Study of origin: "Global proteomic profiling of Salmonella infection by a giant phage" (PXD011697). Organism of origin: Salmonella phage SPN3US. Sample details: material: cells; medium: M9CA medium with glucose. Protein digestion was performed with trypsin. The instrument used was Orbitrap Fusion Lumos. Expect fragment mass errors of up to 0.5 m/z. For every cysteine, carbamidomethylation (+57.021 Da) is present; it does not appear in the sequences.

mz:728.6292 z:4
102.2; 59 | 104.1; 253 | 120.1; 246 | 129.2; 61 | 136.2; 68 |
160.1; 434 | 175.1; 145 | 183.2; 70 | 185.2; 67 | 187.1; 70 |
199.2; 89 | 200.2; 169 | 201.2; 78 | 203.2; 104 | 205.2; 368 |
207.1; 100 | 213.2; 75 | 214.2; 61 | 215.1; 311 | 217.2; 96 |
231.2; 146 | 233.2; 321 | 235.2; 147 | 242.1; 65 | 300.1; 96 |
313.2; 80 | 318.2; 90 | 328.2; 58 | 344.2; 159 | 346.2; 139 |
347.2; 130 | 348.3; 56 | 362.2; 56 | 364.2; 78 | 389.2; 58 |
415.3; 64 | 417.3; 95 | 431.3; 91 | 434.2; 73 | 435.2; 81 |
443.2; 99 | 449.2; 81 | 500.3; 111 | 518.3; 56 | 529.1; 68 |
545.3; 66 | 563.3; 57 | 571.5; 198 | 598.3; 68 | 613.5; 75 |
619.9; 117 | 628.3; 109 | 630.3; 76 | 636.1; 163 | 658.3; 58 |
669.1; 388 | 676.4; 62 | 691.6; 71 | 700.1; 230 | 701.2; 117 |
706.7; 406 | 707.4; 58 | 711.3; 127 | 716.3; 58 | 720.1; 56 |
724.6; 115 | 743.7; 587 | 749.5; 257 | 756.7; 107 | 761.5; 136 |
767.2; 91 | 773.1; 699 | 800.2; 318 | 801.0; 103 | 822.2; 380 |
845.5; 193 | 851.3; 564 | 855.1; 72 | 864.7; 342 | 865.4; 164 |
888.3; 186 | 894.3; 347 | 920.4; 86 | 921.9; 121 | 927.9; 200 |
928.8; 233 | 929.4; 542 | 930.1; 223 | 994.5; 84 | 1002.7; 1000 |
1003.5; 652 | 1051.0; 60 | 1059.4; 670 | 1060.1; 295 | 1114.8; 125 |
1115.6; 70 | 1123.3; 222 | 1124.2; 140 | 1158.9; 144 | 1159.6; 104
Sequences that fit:
1) MTESFAQLFEESLKEIE[Methyl]TRPGSIVR (75%)
2) MTESFAQLFEESLKE[Methyl]IETRPGSIVR (10%)
Marked peaks for the first candidate:
175.1  y1 +R
628.3  y6
571.5  y10 2+
636.1  y11 2+ +E
700.1  y12 2+ +K
756.7  y13 2+ +L
800.2  y14 2+ +S
864.7  y15 2+ +E
929.4  y16 2+ +E
619.9  y16 3+
1002.7  y17 2+ +F
669.1  y17 3+
1059.4  y18 2+ +L
706.7  y18 3+
1123.3  y19 2+ +Q
1158.9  y20 2+ +A
773.1  y20 3+
822.2  y21 3+ +F
851.3  y22 3+ +S
233.2  b2 +MT
362.2  b3 +E
449.2  b4 +S
215.1  b2-H2O
344.2  b3-H2O
205.2  a2
104.1  immonium M
120.1  immonium F